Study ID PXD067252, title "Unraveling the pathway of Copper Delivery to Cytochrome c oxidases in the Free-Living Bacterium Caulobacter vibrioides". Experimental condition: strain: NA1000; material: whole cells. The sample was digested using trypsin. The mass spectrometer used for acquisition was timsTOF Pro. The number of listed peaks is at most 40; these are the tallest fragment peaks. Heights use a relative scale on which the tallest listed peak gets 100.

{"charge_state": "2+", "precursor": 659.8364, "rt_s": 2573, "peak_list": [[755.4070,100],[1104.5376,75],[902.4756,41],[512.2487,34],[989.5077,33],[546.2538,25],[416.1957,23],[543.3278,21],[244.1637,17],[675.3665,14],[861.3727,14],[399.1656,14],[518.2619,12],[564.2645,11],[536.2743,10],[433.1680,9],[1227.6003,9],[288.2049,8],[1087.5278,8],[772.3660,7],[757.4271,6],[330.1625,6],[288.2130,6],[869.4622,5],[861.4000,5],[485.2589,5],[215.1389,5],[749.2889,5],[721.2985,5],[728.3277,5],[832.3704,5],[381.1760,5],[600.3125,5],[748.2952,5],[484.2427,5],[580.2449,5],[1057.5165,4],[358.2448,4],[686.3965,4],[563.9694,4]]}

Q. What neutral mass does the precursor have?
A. From (m/z − 1.00728) × 2 we get 1317.658 Da.

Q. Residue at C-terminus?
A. Lysine, i.e. K.

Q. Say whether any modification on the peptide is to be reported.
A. The answer is no.

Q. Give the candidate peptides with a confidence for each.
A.
1) TLDSFPDWLPK 99%

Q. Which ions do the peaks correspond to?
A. 215.14 is b2; 244.16 is y2; 330.16 is b3; 399.17 is int(PDW); 512.25 is int(PDWL); 536.27 is a5; 543.33 is y4; 546.25 is b5-H2O; 564.26 is b5; 600.31 is y10-H2O^2; 755.41 is y6; 902.48 is y7; 989.51 is y8; 1104.54 is y9

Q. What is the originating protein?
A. Protein translocase subunit SecD (secD, A0A0H3C9Q4), residues 32 to 42.